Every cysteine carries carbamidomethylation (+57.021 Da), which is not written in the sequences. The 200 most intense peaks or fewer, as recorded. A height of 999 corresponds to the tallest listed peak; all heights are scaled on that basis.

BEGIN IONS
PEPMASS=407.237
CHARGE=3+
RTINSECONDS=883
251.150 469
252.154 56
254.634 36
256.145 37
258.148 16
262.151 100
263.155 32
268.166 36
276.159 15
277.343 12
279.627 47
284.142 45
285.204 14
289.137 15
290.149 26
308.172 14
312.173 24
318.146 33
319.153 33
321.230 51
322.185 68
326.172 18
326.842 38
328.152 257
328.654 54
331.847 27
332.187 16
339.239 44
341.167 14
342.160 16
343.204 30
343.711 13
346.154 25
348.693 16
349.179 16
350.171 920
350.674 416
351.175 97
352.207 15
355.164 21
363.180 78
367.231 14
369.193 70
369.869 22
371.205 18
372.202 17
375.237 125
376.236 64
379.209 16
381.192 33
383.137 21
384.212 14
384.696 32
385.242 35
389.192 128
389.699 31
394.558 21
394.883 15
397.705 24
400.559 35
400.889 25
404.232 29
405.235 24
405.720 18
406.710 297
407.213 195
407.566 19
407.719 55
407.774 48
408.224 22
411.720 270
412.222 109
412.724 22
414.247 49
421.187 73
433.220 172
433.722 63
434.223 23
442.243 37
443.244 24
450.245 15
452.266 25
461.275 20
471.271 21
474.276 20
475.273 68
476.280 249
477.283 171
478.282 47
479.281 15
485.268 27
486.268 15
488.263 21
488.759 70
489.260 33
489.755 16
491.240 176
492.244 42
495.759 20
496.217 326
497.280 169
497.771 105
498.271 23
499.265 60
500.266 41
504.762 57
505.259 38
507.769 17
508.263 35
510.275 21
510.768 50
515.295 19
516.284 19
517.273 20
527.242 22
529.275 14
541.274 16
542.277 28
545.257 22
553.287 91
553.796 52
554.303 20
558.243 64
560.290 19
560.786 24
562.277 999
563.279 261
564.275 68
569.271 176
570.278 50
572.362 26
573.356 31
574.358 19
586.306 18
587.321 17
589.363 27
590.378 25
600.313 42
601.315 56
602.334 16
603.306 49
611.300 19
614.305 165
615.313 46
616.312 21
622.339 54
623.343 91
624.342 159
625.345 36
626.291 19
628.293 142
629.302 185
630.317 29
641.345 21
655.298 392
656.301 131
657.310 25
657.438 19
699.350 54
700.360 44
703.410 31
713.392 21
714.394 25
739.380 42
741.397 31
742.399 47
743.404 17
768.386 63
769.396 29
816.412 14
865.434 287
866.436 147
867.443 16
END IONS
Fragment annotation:
* 290.149 = y2
* 421.187 = y3
* 558.243 = y4
* 279.627 = y4^2
* 655.298 = y5
* 328.152 = y5^2
* 768.386 = y6
* 384.696 = y6^2
* 865.434 = y7
* 433.220 = y7^2
* 331.847 = y8^3
* 319.153 = y5-18^2
* 488.263 = y8-18^2
* 488.759 = y8-17^2
* 328.654 = y5^2+i
* 433.722 = y7^2+i
* 434.223 = y7^2+2i
* 489.260 = y8-17^2+i
* 656.301 = y5+i
* 657.310 = y5+2i
* 769.396 = y6+i
* 866.436 = y7+i
* 867.443 = y7+2i
Peptide matches:
- IIKPLPHMDR [99%]
Molecular formula: C55H94N16O13S
Theoretical neutral mass: 1218.6907 Da
Explained intensity: 17%
Bond coverage: 7 of 9
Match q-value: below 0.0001

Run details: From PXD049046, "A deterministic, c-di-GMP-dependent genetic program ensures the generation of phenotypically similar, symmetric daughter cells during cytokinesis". Source species: Myxococcus xanthus. Sample conditions: material: cells; treatment: biotin 100 µM and cephalexin 35 µg/ml; time: 4 h; medium: 1% CTT liquid medium; extract: streptavidin enrichment of biotinylated proteins, on-bead tryptic digest. Protein digestion was performed with trypsin. Spectra were acquired by HCD fragmentation; the instrument was Orbitrap Exploris 480.